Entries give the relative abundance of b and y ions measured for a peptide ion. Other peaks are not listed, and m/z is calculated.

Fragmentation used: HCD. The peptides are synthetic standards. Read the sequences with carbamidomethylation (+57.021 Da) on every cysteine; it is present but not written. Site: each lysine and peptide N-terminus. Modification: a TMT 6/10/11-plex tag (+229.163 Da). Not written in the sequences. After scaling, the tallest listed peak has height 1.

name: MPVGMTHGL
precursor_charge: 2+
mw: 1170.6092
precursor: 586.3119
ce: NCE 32
mzs: [132.10,189.12,326.18,361.21,427.23,458.26,492.25,520.76,557.33,614.35,745.39,811.41,846.44,983.50]
intensities: [0.10,0.05,0.89,0.64,0.20,0.04,0.58,0.67,0.20,0.42,0.55,0.17,1.00,0.02]
assignment: ["y(1)","y(2)","y(3)","b(1)","y(4)","b(2)","b(7)++","b(8)++","b(3)","b(4)","b(5)","y(8)","b(6)","b(7)"]

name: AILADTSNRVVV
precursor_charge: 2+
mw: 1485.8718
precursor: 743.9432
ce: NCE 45
mzs: [217.15,301.21,414.29,472.32,527.38,586.34,598.41,673.40,713.44,774.45,814.49,889.47,901.52,960.51,1015.56,1073.59,1186.68]
intensities: [0.04,1.00,0.54,0.04,0.38,0.09,0.19,0.04,0.43,0.35,0.08,0.04,0.05,0.04,0.04,0.06,0.04]
assignment: ["y(2)","b(1)","b(2)","y(4)","b(3)","b(9)++","b(4)","y(6)","b(5)","y(7)","b(6)","y(8)","b(7)","y(9)","b(8)","y(10)","y(11)"]

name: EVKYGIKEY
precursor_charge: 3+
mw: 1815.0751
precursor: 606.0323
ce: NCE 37
mzs: [182.08,359.21,408.27,458.28,489.80,518.32,574.86,668.38,679.91,729.44,781.47,815.54,838.49,978.60,1001.55,1035.62,1148.71]
intensities: [0.10,0.93,0.41,0.47,0.29,0.53,0.41,0.73,0.44,0.82,0.26,0.11,1.00,0.13,0.89,0.23,0.21]
assignment: ["y(1)","b(1)","b(3)++","b(2)","b(4)++","b(5)++","b(6)++","y(3)","y(7)++","y(8)++","y(4)","b(3)","y(5)","b(4)","y(6)","b(5)","b(6)"]

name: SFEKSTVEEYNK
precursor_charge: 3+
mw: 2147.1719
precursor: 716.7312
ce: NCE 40
mzs: [317.20,376.28,456.24,464.27,475.79,490.32,519.31,569.83,593.31,619.36,653.38,683.88,748.41,778.44,782.42,829.94,911.47,1010.54,1037.60,1111.58,1198.62,1366.76]
intensities: [0.71,1.00,0.33,0.38,0.33,0.71,0.33,0.81,0.67,0.33,0.71,0.48,0.57,0.10,0.52,0.14,0.71,0.38,0.10,0.19,0.33,0.14]
assignment: ["b(1)","y(1)","y(5)++","b(2)","b(4)++","y(2)","b(5)++","b(6)++","b(3)","b(7)++","y(3)","b(8)++","b(9)++","y(9)++","y(4)","b(10)++","y(5)","y(6)","b(5)","y(7)","y(8)","b(8)"]

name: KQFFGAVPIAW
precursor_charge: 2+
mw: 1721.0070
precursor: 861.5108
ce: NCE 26
mzs: [205.10,276.13,486.27,533.83,569.34,585.34,587.43,618.88,667.41,715.49,723.95,759.47,1009.62,1066.65,1137.68,1236.75,1446.89]
intensities: [0.02,0.08,0.37,0.01,0.17,0.02,0.01,1.00,0.06,0.01,0.49,0.55,0.03,0.01,0.12,0.63,0.02]
assignment: ["y(1)","y(2)","y(4)","b(5)++","b(6)++","y(5)","b(1)","b(7)++","b(8)++","b(2)","b(9)++","b(10)++","b(4)","b(5)","b(6)","b(7)","b(9)"]

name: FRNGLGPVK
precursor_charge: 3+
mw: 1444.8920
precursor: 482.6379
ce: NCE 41
mzs: [267.17,286.70,324.19,352.71,376.28,377.24,409.25,437.76,475.34,486.28,533.34,535.34,535.82,572.40,629.42,647.38,704.40,742.50,799.52,817.49,874.51,971.56,1070.63]
intensities: [0.15,0.15,0.07,0.14,1.00,0.12,0.04,0.14,0.61,0.20,0.05,0.04,0.07,0.47,0.81,0.04,0.09,0.05,0.10,0.08,0.18,0.03,0.06]
assignment: ["b(2)++","y(3)++","b(3)++","b(4)++","y(1)","b(1)","b(5)++","b(6)++","y(2)","b(7)++","b(2)","y(8)++","b(8)++","y(3)","y(4)","b(3)","b(4)","y(5)","y(6)","b(5)","b(6)","b(7)","b(8)"]

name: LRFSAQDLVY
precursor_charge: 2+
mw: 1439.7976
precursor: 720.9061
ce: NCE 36
mzs: [182.08,281.15,466.78,524.29,580.83,630.37,804.49,932.55,1047.58,1160.66]
intensities: [0.03,0.02,0.04,1.00,0.18,0.06,0.01,0.02,0.26,0.07]
assignment: ["y(1)","y(2)","b(6)++","b(7)++","b(8)++","b(9)++","b(5)","b(6)","b(7)","b(8)"]

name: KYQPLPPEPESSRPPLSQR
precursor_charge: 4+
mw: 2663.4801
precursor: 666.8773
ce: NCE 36
mzs: [175.12,294.22,303.18,349.20,375.75,418.56,439.78,470.77,488.31,493.92,514.29,526.27,544.85,587.43,593.37,600.35,627.33,656.70,691.85,697.40,706.42,740.38,750.49,788.91,819.47,830.80,845.45,878.55,893.98,906.50,958.01,975.60,1027.56,1039.54,1088.69,1253.66]
intensities: [0.15,0.05,0.01,0.04,0.10,0.01,1.00,0.02,0.20,0.02,0.18,0.20,0.82,0.04,0.04,0.03,0.58,0.08,0.05,0.30,0.19,0.28,0.04,0.99,0.04,0.05,0.06,0.12,0.39,0.01,0.02,0.02,0.01,0.04,0.18,0.01]
assignment: ["y(1)","b(1)++","y(2)","y(6)++","b(2)++","y(11)+++","b(3)++","y(8)++","b(4)++","y(13)+++","y(9)++","y(14)+++","b(5)++","b(1)","b(6)++","y(5)","y(11)++","b(13)+++","y(12)++","y(6)","b(8)++","y(13)++","b(2)","y(14)++","b(10)++","b(18)+++","y(15)++","b(3)","y(16)++","b(12)++","y(17)++","b(4)","y(9)","y(18)++","b(5)","y(11)"]